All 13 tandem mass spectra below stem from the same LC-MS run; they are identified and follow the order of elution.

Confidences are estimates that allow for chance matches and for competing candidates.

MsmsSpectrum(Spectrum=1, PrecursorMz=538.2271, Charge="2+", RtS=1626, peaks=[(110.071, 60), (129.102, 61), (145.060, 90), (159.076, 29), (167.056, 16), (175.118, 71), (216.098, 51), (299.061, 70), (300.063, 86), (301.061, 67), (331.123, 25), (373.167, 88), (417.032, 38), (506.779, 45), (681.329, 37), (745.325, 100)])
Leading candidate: SGADPDM[Oxidation]NPR [probable, 90%]
Modifications: oxidation on M7
Source protein: Probable transcriptional regulatory protein PP_2550 (PP_2550, Q88JU7)
Protein's organism: Pseudomonas putida
Assignments:
ion	m/z
b2	145.060
y1	175.118
b3	216.098
b4	331.123
y6++	373.167
y6-CH4SO	681.329
y6	745.325

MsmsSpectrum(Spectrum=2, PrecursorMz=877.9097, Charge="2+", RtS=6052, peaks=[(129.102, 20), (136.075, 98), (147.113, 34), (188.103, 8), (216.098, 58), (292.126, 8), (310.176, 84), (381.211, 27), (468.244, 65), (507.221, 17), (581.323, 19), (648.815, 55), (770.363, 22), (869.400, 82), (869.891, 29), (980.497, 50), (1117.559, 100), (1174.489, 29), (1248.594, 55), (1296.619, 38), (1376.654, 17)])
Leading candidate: NTYQMHNEGVLSAYK [confident, 99%]
Modifications: none
Source protein: Phosphoribosylformylglycinamidine synthase (purL, Q88P16)
Protein's organism: Pseudomonas putida
Assignments:
ion	m/z
y1-H2O	129.102
Imm-Y	136.075
y1	147.113
a2	188.103
b2	216.098
YQ internal	292.126
y2	310.176
y3	381.211
y4	468.244
b4	507.221
y5	581.323
y13++	770.363
parent-NH3++	869.400
y9	980.497
y10	1117.559
b10	1174.489
y11	1248.594
y12	1376.654

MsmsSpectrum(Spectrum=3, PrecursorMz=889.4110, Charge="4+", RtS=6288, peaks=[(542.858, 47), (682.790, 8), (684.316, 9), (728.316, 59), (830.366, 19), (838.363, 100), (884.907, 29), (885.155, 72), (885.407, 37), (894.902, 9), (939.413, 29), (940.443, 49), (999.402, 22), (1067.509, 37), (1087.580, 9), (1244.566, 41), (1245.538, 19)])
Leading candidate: SERPEEPNKPSDAESLLPVDEHVEEGHDAEGR [probable, 90%]
Modifications: none
Source protein: CDP-diacylglycerol--serine O-phosphatidyltransferase (PP_4677, Q88DZ1)
Protein's organism: Pseudomonas putida
Assignments:
ion	m/z
y12++	682.790
y6	684.316
b6	728.316
y15++	838.363
parent-H2O++++	884.907
parent-NH3++++	885.155
parent-NH3++++ M+1	885.407
y16++	894.902
b8	939.413
b17++	940.443
y9	999.402
b9	1067.509
y23++	1244.566

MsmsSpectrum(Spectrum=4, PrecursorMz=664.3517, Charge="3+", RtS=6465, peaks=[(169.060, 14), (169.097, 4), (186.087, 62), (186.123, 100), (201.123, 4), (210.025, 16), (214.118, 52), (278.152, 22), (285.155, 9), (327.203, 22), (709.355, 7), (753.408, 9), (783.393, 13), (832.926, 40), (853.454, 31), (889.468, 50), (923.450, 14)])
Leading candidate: NVIVQTDKAVVDTSKDMK [probable, 90%]
Modifications: none
Source protein: Basal-body rod modification protein FlgD (flgD, Q88ER4)
Protein's organism: Pseudomonas putida
Assignments:
ion	m/z
a2	186.123
b2	214.118
y2	278.152
b3	327.203
y6	709.355
y14++	783.393
y15++	832.926
y16++	889.468
y8	923.450

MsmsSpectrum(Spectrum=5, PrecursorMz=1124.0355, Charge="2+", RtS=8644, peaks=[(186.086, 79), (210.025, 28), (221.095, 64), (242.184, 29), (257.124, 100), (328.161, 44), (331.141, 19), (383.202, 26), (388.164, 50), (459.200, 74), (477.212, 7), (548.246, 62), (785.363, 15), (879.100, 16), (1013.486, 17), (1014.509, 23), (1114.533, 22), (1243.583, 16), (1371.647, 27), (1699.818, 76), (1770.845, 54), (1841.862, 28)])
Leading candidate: LKSPWENSATEQNTIAAGQMA [probable, 90%]
Modifications: none
Source protein: Uncharacterized protein (PP_1795, Q88LY1)
Protein's organism: Pseudomonas putida
Assignments:
ion	m/z
GQ internal	186.086
y2	221.095
b2	242.184
AGQ internal	257.124
AAGQ internal	328.161
y3-H2O	331.141
y4-H2O	388.164
y5	477.212
y6	548.246
b14-NH3++	785.363
b9	1013.486
b10	1114.533
b11	1243.583
b12	1371.647
b15	1699.818
b16	1770.845
b17	1841.862

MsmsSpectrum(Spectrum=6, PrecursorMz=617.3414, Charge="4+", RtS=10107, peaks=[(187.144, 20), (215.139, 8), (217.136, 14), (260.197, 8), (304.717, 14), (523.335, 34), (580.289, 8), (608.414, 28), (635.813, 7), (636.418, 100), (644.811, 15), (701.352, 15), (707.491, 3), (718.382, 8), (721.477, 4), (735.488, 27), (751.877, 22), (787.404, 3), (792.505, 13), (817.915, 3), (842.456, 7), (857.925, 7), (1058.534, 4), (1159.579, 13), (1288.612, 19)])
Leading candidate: LGRPVLVGTATIETSEHMSNLLK [confident, 99%]
Modifications: none
Source protein: Protein translocase subunit SecA (secA, Q88N69)
Protein's organism: Pseudomonas putida
Assignments:
ion	m/z
y3++	187.144
TI internal	215.139
y2	260.197
b5	523.335
y10++	580.289
y11-H2O++	635.813
b6	636.418
y11++	644.811
y12++	701.352
a7	707.491
b7	735.488
y13++	751.877
y14++	787.404
b8	792.505
y7	842.456
y16-NH3++	857.925
y9	1058.534
y10	1159.579
y11	1288.612

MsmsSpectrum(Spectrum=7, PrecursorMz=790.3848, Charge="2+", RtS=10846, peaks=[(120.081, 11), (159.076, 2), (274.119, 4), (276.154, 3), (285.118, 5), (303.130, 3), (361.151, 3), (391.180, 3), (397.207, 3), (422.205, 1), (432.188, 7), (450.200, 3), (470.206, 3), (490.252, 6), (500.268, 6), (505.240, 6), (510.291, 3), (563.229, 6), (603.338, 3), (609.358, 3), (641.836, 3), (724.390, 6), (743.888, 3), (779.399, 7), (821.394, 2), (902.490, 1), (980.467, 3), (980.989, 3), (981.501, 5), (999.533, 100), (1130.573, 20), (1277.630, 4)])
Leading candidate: ASGSFMPLGEIVDEK [confident, 99%]
Modifications: none
Source protein: Phosphogluconate dehydratase (edd, Q88P43)
Protein's organism: Pseudomonas putida
Assignments:
ion	m/z
Imm-F	120.081
b2	159.076
y2	276.154
b4-H2O	285.118
b4	303.130
y3	391.180
PLGE internal	397.207
a5	422.205
b5-H2O	432.188
b5	450.200
y4	490.252
y9++	500.268
PLGEI internal	510.291
b6-H2O	563.229
y5	603.338
PLGEIV internal	609.358
y8	902.490
y9	999.533
y10	1130.573
y11	1277.630

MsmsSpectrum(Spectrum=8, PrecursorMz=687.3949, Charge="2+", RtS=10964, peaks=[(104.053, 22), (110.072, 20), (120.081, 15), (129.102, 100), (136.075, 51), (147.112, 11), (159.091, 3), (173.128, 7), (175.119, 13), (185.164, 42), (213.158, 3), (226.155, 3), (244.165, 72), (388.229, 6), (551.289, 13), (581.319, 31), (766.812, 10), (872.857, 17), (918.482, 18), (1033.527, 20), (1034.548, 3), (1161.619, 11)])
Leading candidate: LVKDFVEWLPK [probable, 90%]
Modifications: none
Source protein: NADH-quinone oxidoreductase subunit C/D (nuoC, Q88FH5)
Protein's organism: Pseudomonas putida
Assignments:
ion	m/z
Imm-F	120.081
y1-H2O	129.102
y1	147.112
Imm-W	159.091
a2	185.164
b2	213.158
y2-H2O	226.155
y2	244.165
y9++	581.319
y8	1033.527
y9	1161.619

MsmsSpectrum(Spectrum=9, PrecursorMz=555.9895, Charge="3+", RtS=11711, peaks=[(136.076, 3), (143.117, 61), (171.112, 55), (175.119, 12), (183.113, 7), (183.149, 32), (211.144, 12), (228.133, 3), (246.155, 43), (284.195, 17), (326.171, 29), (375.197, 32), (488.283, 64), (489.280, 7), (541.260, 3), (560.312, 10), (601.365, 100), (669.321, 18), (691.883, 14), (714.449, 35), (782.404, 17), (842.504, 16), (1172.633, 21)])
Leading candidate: GILPLDSQQILIEAR [confident, 99%]
Modifications: none
Source protein: Ribonucleoside-diphosphate reductase (nrdA, Q88NM8)
Protein's organism: Pseudomonas putida
Assignments:
ion	m/z
a2	143.117
b2	171.112
y1	175.119
LP-CO internal	183.149
LP internal	211.144
y2	246.155
b3	284.195
PLD internal	326.171
y3	375.197
y4	488.283
PLDSQ internal	541.260
y5	601.365
PLDSQQ internal	669.321
y12++	691.883
y6	714.449
y7	842.504
y10	1172.633

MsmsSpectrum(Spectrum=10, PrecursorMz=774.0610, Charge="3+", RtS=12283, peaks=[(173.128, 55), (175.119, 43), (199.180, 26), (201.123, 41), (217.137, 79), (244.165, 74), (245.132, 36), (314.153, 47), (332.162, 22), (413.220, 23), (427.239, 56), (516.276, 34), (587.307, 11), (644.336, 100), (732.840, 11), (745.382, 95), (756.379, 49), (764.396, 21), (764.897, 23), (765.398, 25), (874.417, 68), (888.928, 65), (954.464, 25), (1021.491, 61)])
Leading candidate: MLSIVPLM[Oxidation]NGGGLFETGAGGSAPK [probable, 90%]
Modifications: oxidation on M8
Source protein: Isocitrate dehydrogenase [NADP] (idh, Q88FS1)
Protein's organism: Pseudomonas putida
Assignments:
ion	m/z
LS-CO internal	173.128
LS internal	201.123
a2	217.137
y2	244.165
b2	245.132
b3-H2O	314.153
b3	332.162
b4-H2O	427.239
y6	516.276
y7	587.307
y8	644.336
y9	745.382
y10	874.417
y19++	888.928
y11	1021.491

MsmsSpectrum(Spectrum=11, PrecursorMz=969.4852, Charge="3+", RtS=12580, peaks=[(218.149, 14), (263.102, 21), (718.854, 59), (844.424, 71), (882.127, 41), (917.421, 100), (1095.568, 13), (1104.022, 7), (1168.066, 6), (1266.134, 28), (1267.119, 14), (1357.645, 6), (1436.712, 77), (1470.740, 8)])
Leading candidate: FDIPVKDADLENLPFFKPEEGSAEAK [probable, 90%]
Modifications: none
Source protein: Pyruvate dehydrogenase E1 component (aceE, Q88QZ5)
Protein's organism: Pseudomonas putida
Assignments:
ion	m/z
y2	218.149
b2	263.102
y13++	718.854
y23+++	844.424
y9	917.421
y20++	1104.022
y21++	1168.066
y23++	1266.134
b12	1357.645
y13	1436.712
b13	1470.740

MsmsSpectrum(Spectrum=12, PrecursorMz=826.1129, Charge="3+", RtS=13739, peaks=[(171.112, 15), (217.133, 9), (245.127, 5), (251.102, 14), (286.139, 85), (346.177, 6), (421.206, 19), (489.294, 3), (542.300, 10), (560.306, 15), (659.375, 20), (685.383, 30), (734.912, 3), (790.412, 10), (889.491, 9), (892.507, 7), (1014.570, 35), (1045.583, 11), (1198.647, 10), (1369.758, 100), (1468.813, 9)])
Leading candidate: VADYPFTTLVPNLGVVSVDRWK [probable, 90%]
Modifications: none
Source protein: GTPase Obg (obg, Q88Q08)
Protein's organism: Pseudomonas putida
Assignments:
ion	m/z
b2	171.112
PF-CO internal	217.133
PF internal	245.127
b3	286.139
PFT internal	346.177
y3	489.294
PFTTL internal	560.306
PFTTLV internal	659.375
y12++	685.383
y13++	734.912
y6	790.412
y7	889.491
y16++	892.507
y18++	1014.570
y9	1045.583
y12	1369.758
y13	1468.813

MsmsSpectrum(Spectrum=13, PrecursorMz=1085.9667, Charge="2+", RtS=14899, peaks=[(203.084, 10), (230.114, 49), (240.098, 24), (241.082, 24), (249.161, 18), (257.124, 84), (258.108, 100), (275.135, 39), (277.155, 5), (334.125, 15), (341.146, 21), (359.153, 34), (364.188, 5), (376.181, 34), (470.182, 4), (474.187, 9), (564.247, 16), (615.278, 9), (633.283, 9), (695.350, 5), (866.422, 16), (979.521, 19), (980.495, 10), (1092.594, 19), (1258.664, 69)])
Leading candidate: YLSSMLFSDMFSEQETQQ [probable, 90%]
Modifications: none
Source protein: Cysteine synthase (cysK, Q88E95)
Protein's organism: Pseudomonas putida
Assignments:
ion	m/z
TQ internal	230.114
a2	249.161
y2-H2O	257.124
y2-NH3	258.108
y2	275.135
b2	277.155
y3-NH3	359.153
b3	364.188
y3	376.181
SEQE internal	474.187
b5-H2O	564.247
y5-H2O	615.278
y5	633.283
b6	695.350

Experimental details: The sample was taken from Pseudomonas putida KT2440. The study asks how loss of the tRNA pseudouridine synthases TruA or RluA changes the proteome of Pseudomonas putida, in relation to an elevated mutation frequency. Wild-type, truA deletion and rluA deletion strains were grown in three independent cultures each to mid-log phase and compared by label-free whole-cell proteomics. Sample conditions: strain: PaW85 (KT2440 isogenic); material: whole cells; genotype: rluA deletion; medium: M9 glucose + casamino acids; time: mid-log phase. Digestion protease: trypsin. Spectra were acquired on LTQ Orbitrap XL.